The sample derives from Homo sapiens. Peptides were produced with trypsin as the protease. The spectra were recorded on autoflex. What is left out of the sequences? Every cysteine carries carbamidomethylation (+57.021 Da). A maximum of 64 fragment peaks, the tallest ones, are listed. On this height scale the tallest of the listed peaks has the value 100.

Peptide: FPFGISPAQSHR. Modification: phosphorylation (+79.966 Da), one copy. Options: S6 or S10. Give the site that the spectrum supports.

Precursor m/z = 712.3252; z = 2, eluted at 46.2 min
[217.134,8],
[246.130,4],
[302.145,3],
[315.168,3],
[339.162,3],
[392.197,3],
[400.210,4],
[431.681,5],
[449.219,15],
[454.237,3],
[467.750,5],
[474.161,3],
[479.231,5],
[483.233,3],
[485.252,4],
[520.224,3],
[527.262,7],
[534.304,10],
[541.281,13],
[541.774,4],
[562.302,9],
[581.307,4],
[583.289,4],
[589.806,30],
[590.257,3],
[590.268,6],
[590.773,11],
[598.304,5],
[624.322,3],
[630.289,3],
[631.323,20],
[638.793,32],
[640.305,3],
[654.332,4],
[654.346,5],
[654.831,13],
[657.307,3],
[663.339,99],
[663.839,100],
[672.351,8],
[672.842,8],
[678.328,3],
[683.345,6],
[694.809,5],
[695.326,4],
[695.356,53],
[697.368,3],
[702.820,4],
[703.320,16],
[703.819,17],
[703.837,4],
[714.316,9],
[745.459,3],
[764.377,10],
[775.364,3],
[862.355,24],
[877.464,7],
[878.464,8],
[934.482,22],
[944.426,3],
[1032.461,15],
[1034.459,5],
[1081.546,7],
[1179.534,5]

The site of modification is S6; the peptide is FPFGIS(ph)PAQSHR. A fit to y4 at 527.262, y5 at 598.304 and y6 at 695.356 is obtained with S6 and not with S10.

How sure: very strong, 99%
What each peak is:
217.134: a2
392.197: b3
431.681: y7 2+
449.219: b4
467.750: y9-H3PO4 2+
527.262: y4
534.304: a5
541.281: y10-H3PO4 2+
562.302: b5
589.806: y11-H3PO4 2+
590.268: y10 2+
598.304: y5
631.323: b6-H3PO4
638.793: y11 2+
663.339: precursor-H3PO4 2+
663.839: precursor-H3PO4 2+ isotope
678.328: y6-NH3
695.356: y6
703.320: precursor-H2O 2+
703.819: precursor-NH3 2+
764.377: y7-H3PO4
862.355: y7
877.464: y8-H3PO4
934.482: y9-H3PO4
1032.461: y9
1081.546: y10-H3PO4
1179.534: y10